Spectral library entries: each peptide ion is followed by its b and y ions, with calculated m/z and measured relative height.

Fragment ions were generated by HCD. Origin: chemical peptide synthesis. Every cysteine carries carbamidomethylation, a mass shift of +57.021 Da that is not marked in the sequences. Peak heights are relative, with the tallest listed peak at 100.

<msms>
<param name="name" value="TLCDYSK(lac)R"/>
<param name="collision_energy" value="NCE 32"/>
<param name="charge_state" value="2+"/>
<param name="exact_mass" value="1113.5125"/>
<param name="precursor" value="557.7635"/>
<m_z>175.119 215.139 375.235 450.698 462.267 490.197 625.330 740.357 900.388</m_z>
<RelativeIntensity>97 73 15 6 49 2 84 100 4</RelativeIntensity>
<ann>"y1+" "b2+" "y2+" "y6++" "y3+" "b4+" "y4+" "y5+" "y6+"</ann>
</msms>

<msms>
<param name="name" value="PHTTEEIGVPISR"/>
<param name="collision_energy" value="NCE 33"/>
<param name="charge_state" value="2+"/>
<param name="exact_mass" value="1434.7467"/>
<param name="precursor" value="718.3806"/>
<m_z>175.119 235.119 262.151 336.167 472.288 628.378 741.462 870.504 964.473 999.547 1100.595 1201.642</m_z>
<RelativeIntensity>25 100 4 4 18 10 10 5 4 7 9 16</RelativeIntensity>
<ann>"y1+" "b2+" "y2+" "b3+" "y4+" "y6+" "y7+" "y8+" "b9+" "y9+" "y10+" "y11+"</ann>
</msms>

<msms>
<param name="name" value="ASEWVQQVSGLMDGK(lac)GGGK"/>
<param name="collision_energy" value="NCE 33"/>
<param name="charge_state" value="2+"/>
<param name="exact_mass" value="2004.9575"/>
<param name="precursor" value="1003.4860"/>
<m_z>147.113 159.076 204.134 261.156 288.119 318.177 474.198 518.293 573.267 575.315 690.342 821.382 928.452 934.466 991.488 1078.520 1177.588 1305.647 1433.705 1532.774</m_z>
<RelativeIntensity>18 7 6 9 19 45 36 8 22 61 37 32 7 11 44 100 51 22 31 18</RelativeIntensity>
<ann>"y1+" "b2+" "y2+" "y3+" "b3+" "y4+" "b4+" "y5+" "b5+" "y6+" "y7+" "y8+" "b8+" "y9+" "y10+" "y11+" "y12+" "y13+" "y14+" "y15+"</ann>
</msms>

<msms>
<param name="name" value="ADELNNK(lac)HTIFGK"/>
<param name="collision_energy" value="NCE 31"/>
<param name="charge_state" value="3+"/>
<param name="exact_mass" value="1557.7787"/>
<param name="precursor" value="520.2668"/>
<m_z>147.113 176.105 187.071 204.134 316.114 351.203 351.700 429.204 451.758 464.287 508.780 565.334 565.801 622.343 678.333 686.865 702.393 744.378 857.400 902.509 994.459 1016.552 1130.595 1208.591 1243.679</m_z>
<RelativeIntensity>100 1 55 33 13 36 4 5 4 9 3 14 21 24 5 15 16 16 2 1 1 6 5 1 1</RelativeIntensity>
<ann>"y1+" "y3++" "b2+" "y2+" "b3+" "y3+" "y6++" "b7++" "y7++" "y4+" "y8++" "y5+" "y9++" "y10++" "b11++" "y11++" "y6+" "y12++" "b7+" "y7+" "b8+" "y8+" "y9+" "b10+" "y10+"</ann>
</msms>

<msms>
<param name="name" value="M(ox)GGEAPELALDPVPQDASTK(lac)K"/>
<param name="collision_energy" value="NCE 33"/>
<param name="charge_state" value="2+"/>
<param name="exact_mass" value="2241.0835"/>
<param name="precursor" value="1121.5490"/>
<m_z>205.064 262.086 347.229 391.128 448.277 462.165 535.309 606.346 688.261 721.373 721.380 801.345 872.382 946.484 1045.552 1100.493 1142.605 1257.632 1370.716 1441.753 1554.837 1780.933</m_z>
<RelativeIntensity>15 7 8 16 5 22 10 17 2 9 9 10 8 100 3 5 67 17 13 10 5 8</RelativeIntensity>
<ann>"b2+" "b3+" "y2+" "b4+" "y3+" "b5+" "y4+" "y5+" "b7+" "y6+" "y13++" "b8+" "b9+" "y8+" "y9+" "b11+" "y10+" "y11+" "y12+" "y13+" "y14+" "y16+"</ann>
</msms>

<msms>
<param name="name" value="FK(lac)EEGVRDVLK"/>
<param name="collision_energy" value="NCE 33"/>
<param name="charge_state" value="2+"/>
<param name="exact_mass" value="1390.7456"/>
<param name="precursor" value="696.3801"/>
<m_z>147.113 260.197 348.192 359.265 474.292 477.234 517.251 566.785 622.846 630.393 786.483 915.526 918.468 1033.495 1044.568 1132.563 1244.684 1245.647</m_z>
<RelativeIntensity>56 19 56 12 3 14 30 12 27 8 26 32 6 31 100 33 8 36</RelativeIntensity>
<ann>"y1+" "y2+" "b2+" "y3+" "y4+" "b3+" "b8++" "b9++" "y10++" "y5+" "y7+" "y8+" "b7+" "b8+" "y9+" "b9+" "y10+" "b10+"</ann>
</msms>

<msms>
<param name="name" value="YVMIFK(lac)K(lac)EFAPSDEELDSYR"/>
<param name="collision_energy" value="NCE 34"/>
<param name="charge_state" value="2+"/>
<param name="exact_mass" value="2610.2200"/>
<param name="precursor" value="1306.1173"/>
<m_z>175.119 263.139 425.214 911.411 1175.051 1210.522 1224.586 1281.559 1401.712 1428.628 1557.670 1757.786</m_z>
<RelativeIntensity>43 62 29 43 87 100 32 36 22 28 30 22</RelativeIntensity>
<ann>"y1+" "b2+" "y3+" "y7+" "y18++" "y10+" "y19++" "y11+" "b10+" "y12+" "y13+" "y14+"</ann>
</msms>